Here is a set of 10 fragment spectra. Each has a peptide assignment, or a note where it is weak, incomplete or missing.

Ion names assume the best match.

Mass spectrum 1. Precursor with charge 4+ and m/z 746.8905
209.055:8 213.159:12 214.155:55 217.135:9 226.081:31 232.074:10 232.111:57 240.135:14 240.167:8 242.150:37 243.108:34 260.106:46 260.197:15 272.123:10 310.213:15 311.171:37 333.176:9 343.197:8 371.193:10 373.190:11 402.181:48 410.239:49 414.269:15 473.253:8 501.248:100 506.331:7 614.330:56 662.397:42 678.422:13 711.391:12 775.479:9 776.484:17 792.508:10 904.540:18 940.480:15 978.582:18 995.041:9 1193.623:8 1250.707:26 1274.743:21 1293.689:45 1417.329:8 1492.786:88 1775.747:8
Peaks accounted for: 333.176 -> y(3) +GEK; 940.480 -> y(8); 1293.689 -> y(11) +PQK; 242.150 -> b(2) +(+57.02)-IA; 402.181 -> b(3) +C(+57.02); 501.248 -> b(4) +V; 614.330 -> b(5) +L; 711.391 -> b(6) +P; 214.155 -> a(2); 473.253 -> a(4); 310.213 -> int. VLP; 373.190 -> int. C(+57.02)VL
Assignment: (+57.02)-IAC(+57.02)VLPVLMDGIQSHPQKPFYTVGEK, tentative

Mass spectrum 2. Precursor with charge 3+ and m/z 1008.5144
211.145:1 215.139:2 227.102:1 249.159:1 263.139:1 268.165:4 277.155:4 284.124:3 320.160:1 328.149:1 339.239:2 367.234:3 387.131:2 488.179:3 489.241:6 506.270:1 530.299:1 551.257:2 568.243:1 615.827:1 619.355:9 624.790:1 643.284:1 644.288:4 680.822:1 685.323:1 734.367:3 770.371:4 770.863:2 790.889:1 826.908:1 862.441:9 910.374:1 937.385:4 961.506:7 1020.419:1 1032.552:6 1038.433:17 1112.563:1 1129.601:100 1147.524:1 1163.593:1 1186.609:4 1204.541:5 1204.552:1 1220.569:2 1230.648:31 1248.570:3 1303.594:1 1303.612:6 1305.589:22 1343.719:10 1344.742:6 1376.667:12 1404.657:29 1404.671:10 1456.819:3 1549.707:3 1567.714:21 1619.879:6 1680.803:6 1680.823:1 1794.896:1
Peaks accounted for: 506.270 -> y(3) +W(+31.99)LR; 619.355 -> y(4) +L; 862.441 -> y(6) +QD; 961.506 -> y(7) +V; 1032.552 -> y(8) +A; 1129.601 -> y(9) +P; 1230.648 -> y(10) +T; 615.827 -> y(10)++; 1343.719 -> y(11) +L; 1456.819 -> y(12) +L; 1619.879 -> y(13) +Y; 328.149 -> b(3) +TPE; 488.179 -> b(4) +C(+57.02); 910.374 -> b(8); 1038.433 -> b(9) +Q; 568.243 -> b(10)++ +P; 1248.570 -> b(11) +L; 624.790 -> b(11)++; 1305.589 -> b(12) +G; 1404.657 -> b(13) +V; 1567.714 -> b(14) +Y; 1680.803 -> b(15) +L; 489.241 -> y(3)-NH3; 1112.563 -> y(9)-NH3; 1020.419 -> b(9)-H2O; 644.288 -> b(12)-H2O++; 1549.707 -> b(14)-H2O; 1220.569 -> a(11); 1376.667 -> a(13); 211.145 -> int. PL; 215.139 -> int. LT; 227.102 -> int. PE; 249.159 -> int. YL-CO; 263.139 -> int. VY; 268.165 -> int. PLG; 277.155 -> int. YL; 320.160 -> int. GVY; 367.234 -> int. PLGV; 387.131 -> int. PEC(+57.02); 530.299 -> int. PLGVY; 551.257 -> int. PSHTQ
Assignment: TPEC(+57.02)PSHTQPLGVYLLTPAVQDLW(+31.99)LR, fairly confident
Intensity explained: 85%

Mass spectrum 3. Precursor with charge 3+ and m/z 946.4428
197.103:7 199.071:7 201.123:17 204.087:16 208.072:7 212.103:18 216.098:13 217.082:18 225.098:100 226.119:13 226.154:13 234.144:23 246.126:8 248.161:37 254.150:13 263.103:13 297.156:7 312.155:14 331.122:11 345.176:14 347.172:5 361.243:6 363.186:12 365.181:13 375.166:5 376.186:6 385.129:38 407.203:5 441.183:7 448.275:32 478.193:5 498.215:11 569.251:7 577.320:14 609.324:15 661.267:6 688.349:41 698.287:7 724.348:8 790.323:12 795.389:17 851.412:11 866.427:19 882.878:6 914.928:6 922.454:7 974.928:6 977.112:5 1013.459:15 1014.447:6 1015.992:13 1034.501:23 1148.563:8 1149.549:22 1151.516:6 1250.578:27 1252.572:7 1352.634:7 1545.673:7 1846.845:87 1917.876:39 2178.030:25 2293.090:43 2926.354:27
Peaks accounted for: no ion series assigned
Assignment: unidentified

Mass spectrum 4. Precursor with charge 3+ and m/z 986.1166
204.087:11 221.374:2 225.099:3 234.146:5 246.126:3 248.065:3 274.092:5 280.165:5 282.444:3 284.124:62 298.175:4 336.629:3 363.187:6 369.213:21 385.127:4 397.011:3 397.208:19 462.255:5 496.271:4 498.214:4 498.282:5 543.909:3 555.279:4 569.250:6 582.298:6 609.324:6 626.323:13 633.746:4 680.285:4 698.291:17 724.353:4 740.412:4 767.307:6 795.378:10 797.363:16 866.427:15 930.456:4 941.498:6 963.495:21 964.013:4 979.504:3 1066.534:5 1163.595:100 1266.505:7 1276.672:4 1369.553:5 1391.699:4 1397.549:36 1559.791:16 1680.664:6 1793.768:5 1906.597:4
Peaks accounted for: 234.146 -> y(2) +SK; 363.187 -> y(3) +E; 462.255 -> y(4) +V; 609.324 -> y(5) +F; 724.353 -> y(6) +D; 795.378 -> y(7) +A; 866.427 -> y(8) +A; 979.504 -> y(9) +L; 1066.534 -> y(10) +S; 1163.595 -> y(11) +P; 582.298 -> y(11)++; 1276.672 -> y(12) +L; 1391.699 -> y(13) +D; 1559.791 -> y(15) +PA; 225.099 -> b(2) +SH; 385.127 -> b(3) +C(+57.02); 498.214 -> b(4) +I; 569.250 -> b(5) +A; 698.291 -> b(6) +E; 797.363 -> b(7) +V; 1266.505 -> b(11); 633.746 -> b(11)++; 1397.549 -> b(12) +M; 1680.664 -> b(15) +PAD; 1793.768 -> b(16) +L; 680.285 -> b(6)-H2O; 1369.553 -> a(12); 280.165 -> int. LPS-H2O; 284.124 -> int. PAD; 298.175 -> int. LPS; 369.213 -> int. PSLA; 397.208 -> int. PADL; 555.279 -> int. PSLAAD
Assignment: SHC(+57.02)IAEVEND(-18.01)EMPADLPSLAADFVESK, leaning; alternatively SHC(+57.02)IAEVENDE(-18.01)MPADLPSLAADFVESK, doubtful; alternatively SHC(+57.02)IAEVE(-18.01)NDEMPADLPSLAADFVESK, doubtful
The site of the modification is ambiguous.
From protein: Albumin (ALB, P02768)

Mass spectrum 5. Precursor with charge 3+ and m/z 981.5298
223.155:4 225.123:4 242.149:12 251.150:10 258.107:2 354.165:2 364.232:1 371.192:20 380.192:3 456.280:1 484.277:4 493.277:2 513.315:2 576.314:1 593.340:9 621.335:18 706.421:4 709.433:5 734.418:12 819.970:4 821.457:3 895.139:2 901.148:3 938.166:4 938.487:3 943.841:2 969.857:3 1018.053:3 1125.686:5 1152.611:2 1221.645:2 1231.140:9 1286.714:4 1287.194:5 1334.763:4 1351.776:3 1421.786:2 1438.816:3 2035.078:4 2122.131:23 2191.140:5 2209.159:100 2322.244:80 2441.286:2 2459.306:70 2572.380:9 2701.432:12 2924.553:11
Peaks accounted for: 513.315 -> y(4); 709.433 -> y(6) +PV; 1125.686 -> y(9) +FLR; 1351.776 -> y(11) +PE; 1438.816 -> y(12) +S; 819.970 -> y(14)++ +SL; 2035.078 -> y(18); 1018.053 -> y(18)++; 2122.131 -> y(19) +S; 2209.159 -> y(20) +S; 2322.244 -> y(21) +L; 2459.306 -> y(22) +H; 2572.380 -> y(23) +L; 2701.432 -> y(24) +E; 901.148 -> y(24)+++; 242.149 -> b(2) +LQ; 371.192 -> b(3) +E; 484.277 -> b(4) +L; 621.335 -> b(5) +H; 734.418 -> b(6) +L; 821.457 -> b(7) +S; 1334.763 -> y(11)-NH3; 1421.786 -> y(12)-NH3; 2191.140 -> y(20)-H2O; 1152.611 -> y(21)-H2O++; 2441.286 -> y(22)-H2O; 1221.645 -> y(22)-NH3++; 225.123 -> b(2)-NH3; 354.165 -> b(3)-NH3; 456.280 -> a(4); 593.340 -> a(5); 706.421 -> a(6); 223.155 -> int. LH-CO; 251.150 -> int. LH; 258.107 -> int. QE; 364.232 -> int. LHL; 380.192 -> int. ELH; 493.277 -> int. ELHL
Assignment: LQELHLSSN(-17.03)GLESLSPEFLRPVPQLR, leaning

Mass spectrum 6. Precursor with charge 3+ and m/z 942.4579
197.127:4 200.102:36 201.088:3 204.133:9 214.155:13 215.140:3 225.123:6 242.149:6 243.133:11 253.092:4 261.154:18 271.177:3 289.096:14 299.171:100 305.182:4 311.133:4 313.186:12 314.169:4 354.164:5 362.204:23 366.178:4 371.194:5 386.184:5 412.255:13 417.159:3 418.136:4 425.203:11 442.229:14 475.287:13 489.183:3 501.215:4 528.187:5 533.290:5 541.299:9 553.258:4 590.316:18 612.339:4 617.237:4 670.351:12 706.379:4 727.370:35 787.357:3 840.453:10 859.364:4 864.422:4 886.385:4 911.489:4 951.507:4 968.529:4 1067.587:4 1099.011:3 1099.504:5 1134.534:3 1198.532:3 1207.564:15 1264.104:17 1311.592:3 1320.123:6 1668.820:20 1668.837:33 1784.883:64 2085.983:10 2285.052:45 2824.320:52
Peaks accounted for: no ion series assigned
Assignment: no confident match

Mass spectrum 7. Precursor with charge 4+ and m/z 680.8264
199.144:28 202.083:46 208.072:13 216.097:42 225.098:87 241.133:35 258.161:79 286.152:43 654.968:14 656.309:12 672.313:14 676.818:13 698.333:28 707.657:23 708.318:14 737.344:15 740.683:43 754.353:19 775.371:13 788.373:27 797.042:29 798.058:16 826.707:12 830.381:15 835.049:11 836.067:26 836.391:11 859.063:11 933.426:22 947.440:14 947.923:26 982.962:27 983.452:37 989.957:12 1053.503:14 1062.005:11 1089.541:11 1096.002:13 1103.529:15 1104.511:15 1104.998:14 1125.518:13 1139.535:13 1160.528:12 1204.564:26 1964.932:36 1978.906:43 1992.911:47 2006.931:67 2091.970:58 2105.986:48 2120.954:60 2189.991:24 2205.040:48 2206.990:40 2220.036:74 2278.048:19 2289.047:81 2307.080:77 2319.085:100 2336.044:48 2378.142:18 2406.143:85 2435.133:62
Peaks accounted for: no ion series assigned
Assignment: unassigned

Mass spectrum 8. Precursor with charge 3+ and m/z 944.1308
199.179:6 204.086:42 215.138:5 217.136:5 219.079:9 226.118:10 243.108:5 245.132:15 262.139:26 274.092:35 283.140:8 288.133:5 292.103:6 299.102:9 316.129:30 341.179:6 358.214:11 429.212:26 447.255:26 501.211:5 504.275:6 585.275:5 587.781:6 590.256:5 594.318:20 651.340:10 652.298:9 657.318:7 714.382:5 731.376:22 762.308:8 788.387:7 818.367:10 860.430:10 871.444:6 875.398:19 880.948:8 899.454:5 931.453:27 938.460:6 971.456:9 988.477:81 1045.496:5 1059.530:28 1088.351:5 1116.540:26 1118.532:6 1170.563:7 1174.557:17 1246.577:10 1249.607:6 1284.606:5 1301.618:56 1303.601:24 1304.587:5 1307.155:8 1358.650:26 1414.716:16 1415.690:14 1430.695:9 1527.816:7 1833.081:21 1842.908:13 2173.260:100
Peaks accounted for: 262.139 -> y(2) +DK; 447.255 -> y(4) +GK; 594.318 -> y(5) +F; 731.376 -> y(6) +H; 860.430 -> y(7) +E; 1059.530 -> y(9) +AQ; 1301.618 -> y(11) +NQ; 1414.716 -> y(12) +L; 1527.816 -> y(13) +L; 871.444 -> y(22)+++; 219.079 -> b(2) +SM; 590.256 -> b(6); 762.308 -> b(7) +D(+57.02); 875.398 -> b(8) +L; 988.477 -> b(9) +I; 1174.557 -> b(10) +W; 587.781 -> b(10)++; 1303.601 -> b(11) +E; 652.298 -> b(11)++; 1842.908 -> b(16); 1170.563 -> y(10)-NH3; 1284.606 -> y(11)-NH3; 971.456 -> b(9)-NH3; 938.460 -> p-NH3+++; 1415.690 -> p++; 243.108 -> int. NQ; 288.133 -> int. WE-CO; 316.129 -> int. WE; 429.212 -> int. IWE
Assignment: SMGGKED(+57.02)LIWELLNQAQEHFGKDK, tentative; alternatively SMGGK(+57.02)EDLIWELLNQAQEHFGKDK, doubtful; alternatively SMGGKE(+57.02)DLIWELLNQAQEHFGKDK, doubtful
The site of the modification is ambiguous.

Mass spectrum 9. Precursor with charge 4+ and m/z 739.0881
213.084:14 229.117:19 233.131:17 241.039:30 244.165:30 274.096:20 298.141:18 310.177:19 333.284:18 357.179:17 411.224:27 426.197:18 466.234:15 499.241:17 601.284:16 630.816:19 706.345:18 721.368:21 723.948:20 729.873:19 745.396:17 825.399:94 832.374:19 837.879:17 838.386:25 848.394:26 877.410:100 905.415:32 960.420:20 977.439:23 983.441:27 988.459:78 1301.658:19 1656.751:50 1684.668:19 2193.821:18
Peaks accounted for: 310.177 -> y(2) +YK; 411.224 -> y(3) +T; 825.399 -> y(7); 988.459 -> y(8) +Y; 848.394 -> b(8); 837.879 -> b(16)++; 983.441 -> b(18)++ +YQ; 1656.751 -> b(16)-H2O; 838.386 -> b(16)++ isotope
Assignment: (+43.01)-SPPEISHGVVAHMSDSYQYGEEVTYK, doubtful

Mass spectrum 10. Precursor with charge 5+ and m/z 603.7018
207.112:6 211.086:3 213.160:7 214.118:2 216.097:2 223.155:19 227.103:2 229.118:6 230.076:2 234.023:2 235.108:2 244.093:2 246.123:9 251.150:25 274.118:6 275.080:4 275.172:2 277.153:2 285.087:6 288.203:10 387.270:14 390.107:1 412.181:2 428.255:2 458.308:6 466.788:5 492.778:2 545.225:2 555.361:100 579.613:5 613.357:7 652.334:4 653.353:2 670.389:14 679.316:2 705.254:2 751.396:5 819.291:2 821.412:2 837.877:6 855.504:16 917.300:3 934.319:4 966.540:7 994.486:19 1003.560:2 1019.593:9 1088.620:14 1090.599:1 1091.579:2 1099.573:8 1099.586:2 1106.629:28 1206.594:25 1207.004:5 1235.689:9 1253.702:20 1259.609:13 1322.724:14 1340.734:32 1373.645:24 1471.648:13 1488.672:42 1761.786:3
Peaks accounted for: no ion series assigned
Assignment: no confident match

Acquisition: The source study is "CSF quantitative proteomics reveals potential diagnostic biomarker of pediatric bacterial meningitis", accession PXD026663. The sample originates from Homo sapiens. Cleaved with trypsin. Recorded on Q Exactive. The software merged each recognised isotope cluster into one peak at charge 1.